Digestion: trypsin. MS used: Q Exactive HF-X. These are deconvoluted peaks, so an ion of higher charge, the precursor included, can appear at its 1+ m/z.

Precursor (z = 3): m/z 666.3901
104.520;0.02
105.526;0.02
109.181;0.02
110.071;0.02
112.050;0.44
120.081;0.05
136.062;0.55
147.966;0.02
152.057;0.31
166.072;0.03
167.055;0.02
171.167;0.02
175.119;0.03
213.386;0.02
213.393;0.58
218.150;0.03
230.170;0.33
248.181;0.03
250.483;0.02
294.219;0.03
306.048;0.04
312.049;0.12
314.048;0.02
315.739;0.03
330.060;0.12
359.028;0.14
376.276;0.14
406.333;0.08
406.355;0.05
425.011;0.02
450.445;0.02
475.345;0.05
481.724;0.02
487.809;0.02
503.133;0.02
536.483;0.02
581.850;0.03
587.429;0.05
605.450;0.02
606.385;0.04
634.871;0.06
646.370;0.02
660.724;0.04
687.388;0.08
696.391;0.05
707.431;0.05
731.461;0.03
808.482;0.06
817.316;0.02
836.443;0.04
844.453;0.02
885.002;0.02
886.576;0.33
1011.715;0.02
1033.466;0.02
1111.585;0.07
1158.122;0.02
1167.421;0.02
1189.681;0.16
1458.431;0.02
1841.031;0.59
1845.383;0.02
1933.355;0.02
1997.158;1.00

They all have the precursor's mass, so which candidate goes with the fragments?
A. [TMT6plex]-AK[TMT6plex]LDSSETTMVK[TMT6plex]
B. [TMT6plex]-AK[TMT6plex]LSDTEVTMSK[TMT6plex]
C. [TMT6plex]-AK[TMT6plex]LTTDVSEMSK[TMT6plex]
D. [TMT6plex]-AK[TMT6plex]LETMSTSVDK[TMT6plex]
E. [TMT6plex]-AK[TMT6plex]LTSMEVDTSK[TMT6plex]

[TMT6plex]-AK[TMT6plex]LDSSETTMVK[TMT6plex], candidate A. Matched b and y ions per candidate: 9 for A, 1 for B, 1 for C, 1 for D and 1 for E.

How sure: 0.95
Interpreted peaks:
intact tag: 230.170
y1: 376.276
y2: 475.345
y3: 606.385
b9-H2O 2+: 687.388
b9 2+: 696.391
y4: 707.431
y5: 808.482
b4: 886.576
y8: 1111.585
b7: 1189.681
prec: 1997.158